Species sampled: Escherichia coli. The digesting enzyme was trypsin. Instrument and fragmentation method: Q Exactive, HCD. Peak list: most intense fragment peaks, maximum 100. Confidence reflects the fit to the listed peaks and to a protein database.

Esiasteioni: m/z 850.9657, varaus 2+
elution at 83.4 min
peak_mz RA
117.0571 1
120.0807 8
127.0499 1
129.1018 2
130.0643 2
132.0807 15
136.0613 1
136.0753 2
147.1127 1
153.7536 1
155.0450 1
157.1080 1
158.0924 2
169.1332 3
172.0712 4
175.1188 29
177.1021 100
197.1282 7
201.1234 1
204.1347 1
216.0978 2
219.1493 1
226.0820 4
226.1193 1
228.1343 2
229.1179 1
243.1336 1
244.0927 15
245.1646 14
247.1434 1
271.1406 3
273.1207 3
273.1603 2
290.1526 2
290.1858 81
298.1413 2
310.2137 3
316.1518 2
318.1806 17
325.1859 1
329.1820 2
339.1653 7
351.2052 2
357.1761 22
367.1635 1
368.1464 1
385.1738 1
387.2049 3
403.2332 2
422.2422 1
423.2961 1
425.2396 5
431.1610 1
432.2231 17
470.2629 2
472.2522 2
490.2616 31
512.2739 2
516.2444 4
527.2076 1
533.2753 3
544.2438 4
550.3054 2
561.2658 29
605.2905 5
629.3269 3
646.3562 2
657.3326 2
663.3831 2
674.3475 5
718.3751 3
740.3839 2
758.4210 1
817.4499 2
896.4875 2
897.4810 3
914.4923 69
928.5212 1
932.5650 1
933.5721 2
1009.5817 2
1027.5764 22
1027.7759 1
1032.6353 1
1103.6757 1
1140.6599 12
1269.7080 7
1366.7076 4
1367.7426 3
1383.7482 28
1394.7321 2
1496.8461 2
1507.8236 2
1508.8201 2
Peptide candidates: {"[Carbamidomethyl]-FINELLPVIDSLDR": "medium"}
Ions assigned: y1 +R at 175.1188; y3 +LD at 403.2332; y4 +S at 490.2616; y5 +D at 605.2905; y6 +I at 718.3751; y8 +PV at 914.4923; y9 +L at 1027.5764; y10 +L at 1140.6599; y11 +E at 1269.7080; y12 +N at 1383.7482; b2 +[Carbamidomethyl]-FI at 318.1806; b3 +N at 432.2231; b4 +E at 561.2658; b5 +L at 674.3475; y1-H2O at 157.1080; y1-NH3 at 158.0924; y2-NH3 at 273.1207; y4-H2O at 472.2522; y8-H2O at 896.4875; y12-NH3 at 1366.7076; b4-NH3 at 544.2438; a1 at 177.1021; a2 at 290.1858; a4 at 533.2753; a5 at 646.3562; internal PV-CO at 169.1332; internal PV at 197.1282; internal SL at 201.1234; internal NE-CO at 216.0978; internal NE-H2O at 226.0820; internal IN at 228.1343; internal ID at 229.1179; internal EL at 243.1336; internal NE at 244.0927; internal IDS-H2O at 298.1413; internal LPV at 310.2137; internal IDS at 316.1518; internal INE-H2O at 339.1653; internal INE at 357.1761; internal LLPV at 423.2961; internal PVID at 425.2396; internal INEL at 470.2629; internal PVIDS at 512.2739; imm(F) at 120.0807